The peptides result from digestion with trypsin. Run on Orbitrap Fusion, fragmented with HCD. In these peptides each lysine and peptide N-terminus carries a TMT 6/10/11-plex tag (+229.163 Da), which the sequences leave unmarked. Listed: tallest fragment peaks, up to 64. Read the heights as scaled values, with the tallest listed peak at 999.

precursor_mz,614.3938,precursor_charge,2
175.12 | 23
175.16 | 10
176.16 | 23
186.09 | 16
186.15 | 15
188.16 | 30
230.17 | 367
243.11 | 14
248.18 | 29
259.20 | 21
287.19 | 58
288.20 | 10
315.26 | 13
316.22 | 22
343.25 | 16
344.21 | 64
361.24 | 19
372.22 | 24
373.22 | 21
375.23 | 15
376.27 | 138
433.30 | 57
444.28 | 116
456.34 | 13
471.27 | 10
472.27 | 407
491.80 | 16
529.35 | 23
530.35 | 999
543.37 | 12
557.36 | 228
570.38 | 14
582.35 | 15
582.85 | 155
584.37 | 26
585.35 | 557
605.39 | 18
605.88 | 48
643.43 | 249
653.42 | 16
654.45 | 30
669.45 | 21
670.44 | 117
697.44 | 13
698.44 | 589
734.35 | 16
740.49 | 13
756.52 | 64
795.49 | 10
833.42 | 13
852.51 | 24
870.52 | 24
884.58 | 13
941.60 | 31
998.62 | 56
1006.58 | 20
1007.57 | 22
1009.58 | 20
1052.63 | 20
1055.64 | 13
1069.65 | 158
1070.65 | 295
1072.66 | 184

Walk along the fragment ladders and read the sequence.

Precursor record: m/z 614.3938 | charge 2+ | neutral mass 1226.773 Da.

The y ions, taken from the C-terminus, build up from water plus a proton (19.018):
y1 376.27: +357.25 = K(+229.16)
y2 433.30: +57.03 = G
y3 530.35: +97.05 = P
y4 643.43: +113.08 = L/I
y5 756.52: +113.09 = L/I
y6 884.58: +128.06 = Q
y7 941.60: +57.02 = G
Last y -> MH+ (whole peptide): 286.18 = G with the terminal +229.16

b ladder as read from the N-terminus, with a proton (1.007) as the base:
b1 287.19: +286.18 = G with the terminal +229.16
b2 344.21: +57.02 = G
b3 472.27: +128.06 = Q
b4 585.35: +113.08 = L/I
b5 698.44: +113.09 = L/I
b6 795.49: +97.05 = P
b7 852.51: +57.02 = G
From: last b ion; to: whole peptide (MH+ - H2O); difference: 357.26 = K(+229.16)

Assigned peptide GGQILPGK, theoretical mass 1226.775 Da. Caveat: nothing in these steps tells L from I.

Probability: 99%
Matched peaks:
186.09	int. GQ
230.17	tag ion
259.20	a1
287.19	b1
316.22	a2
344.21	b2
376.27	y1
433.30	y2
444.28	a3
472.27	b3
530.35	y3
557.36	a4
585.35	b4
605.39	prec-H2O²⁺
605.88	prec-NH3²⁺
643.43	y4
670.44	a5
698.44	b5
756.52	y5
795.49	b6
852.51	b7
884.58	y6
941.60	y7